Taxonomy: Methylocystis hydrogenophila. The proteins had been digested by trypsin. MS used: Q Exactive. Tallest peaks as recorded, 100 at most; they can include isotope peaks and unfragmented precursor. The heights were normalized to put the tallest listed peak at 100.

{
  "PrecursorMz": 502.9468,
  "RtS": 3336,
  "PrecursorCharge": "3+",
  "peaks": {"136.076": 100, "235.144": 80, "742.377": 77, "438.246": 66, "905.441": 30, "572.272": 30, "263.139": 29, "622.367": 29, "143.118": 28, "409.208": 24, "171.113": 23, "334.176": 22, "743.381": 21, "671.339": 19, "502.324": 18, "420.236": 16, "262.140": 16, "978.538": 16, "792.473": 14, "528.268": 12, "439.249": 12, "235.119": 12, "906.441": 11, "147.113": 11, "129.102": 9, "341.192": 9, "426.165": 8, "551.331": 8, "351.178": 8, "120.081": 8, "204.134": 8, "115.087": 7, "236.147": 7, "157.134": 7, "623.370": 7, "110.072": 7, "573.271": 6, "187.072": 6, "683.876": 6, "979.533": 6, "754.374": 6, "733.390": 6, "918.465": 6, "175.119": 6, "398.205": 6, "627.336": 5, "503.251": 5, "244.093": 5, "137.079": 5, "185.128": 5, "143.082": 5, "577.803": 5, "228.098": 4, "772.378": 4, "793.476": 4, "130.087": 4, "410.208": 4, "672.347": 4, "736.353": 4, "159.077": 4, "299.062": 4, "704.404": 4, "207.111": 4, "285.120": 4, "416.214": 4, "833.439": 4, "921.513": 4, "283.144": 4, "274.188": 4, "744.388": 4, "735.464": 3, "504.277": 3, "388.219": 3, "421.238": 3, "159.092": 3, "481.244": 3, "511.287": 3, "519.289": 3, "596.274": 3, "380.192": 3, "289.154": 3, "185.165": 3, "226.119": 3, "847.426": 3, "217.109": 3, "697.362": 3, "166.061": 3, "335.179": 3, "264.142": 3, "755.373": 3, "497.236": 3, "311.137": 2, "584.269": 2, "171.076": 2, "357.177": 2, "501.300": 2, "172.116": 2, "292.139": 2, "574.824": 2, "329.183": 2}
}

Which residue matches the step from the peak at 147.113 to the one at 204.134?
The peaks are 57.021 apart, matching glycine (G) with residue mass 57.021.

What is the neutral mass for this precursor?
1505.819 Da, the result of (m/z minus 1.00728) times 3.

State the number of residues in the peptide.
It contains 16 residues.

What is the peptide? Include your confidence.
LGSTGIGEGIAIPHGK (0.99)

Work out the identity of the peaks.
110.072 is imm H, 129.102 is y1-H2O, 130.087 is y1-NH3, 143.118 is a2, 147.113 is y1, 171.113 is b2, 172.116 is b2 isotope, 204.134 is y2, 244.093 is int GEG, 292.139 is int PHG, 329.183 is int TGIG, 341.192 is y3, 357.177 is int GIGE, 388.219 is a5, 398.205 is b5-H2O, 416.214 is b5, 420.236 is y4-H2O, 421.238 is y4-H2O isotope, 438.246 is y4, 439.249 is y4 isotope, 511.287 is b6-H2O, 551.331 is y5, 574.824 is y12 2+, 622.367 is y6, 623.370 is y6 isotope, 744.388 is a9, 754.374 is b9-H2O, 755.373 is b9-H2O isotope, 772.378 is b9, 792.473 is y8, 793.476 is y8 isotope, 921.513 is y9, 978.538 is y10, 979.533 is y10 isotope
Likely interfering peptide: VYAVYFDK, 2+, precursor 502.76. Ions: 262.140 is y2, 263.139 is b2, 334.176 is b3, 409.208 is y3, 572.272 is y4, 671.339 is y5, 742.377 is y6, 743.381 is b6, 905.441 is y7